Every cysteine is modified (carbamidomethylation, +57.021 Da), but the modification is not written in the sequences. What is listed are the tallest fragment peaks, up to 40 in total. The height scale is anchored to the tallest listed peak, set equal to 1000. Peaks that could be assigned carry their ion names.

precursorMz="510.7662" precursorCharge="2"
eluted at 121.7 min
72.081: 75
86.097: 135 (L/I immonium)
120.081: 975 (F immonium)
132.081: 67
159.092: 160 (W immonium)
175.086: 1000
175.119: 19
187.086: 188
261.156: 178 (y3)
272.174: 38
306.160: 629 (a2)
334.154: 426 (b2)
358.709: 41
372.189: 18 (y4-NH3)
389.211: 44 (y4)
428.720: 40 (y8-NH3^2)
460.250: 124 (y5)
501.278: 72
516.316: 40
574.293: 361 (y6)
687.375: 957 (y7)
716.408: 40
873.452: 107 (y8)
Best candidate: FWLNAQGGK
Estimated probability: 99%
Molecular formula: C48H69N13O12
Monoisotopic mass: 1019.5189 Da
Mass error: -1.0 ppm
Cleavages seen: 6 of 8
Protein match: 33 kDa chaperonin (hslO, Q88R81)
Residues: 158-166

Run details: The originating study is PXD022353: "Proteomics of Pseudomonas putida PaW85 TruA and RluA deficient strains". The sample was obtained from Pseudomonas putida KT2440. Experimental condition: strain: PaW85 (KT2440 isogenic); material: whole cells; genotype: rluA deletion; medium: M9 glucose + casamino acids; time: mid-log phase. Digestion of the proteins employed trypsin. The instrument used was LTQ Orbitrap XL.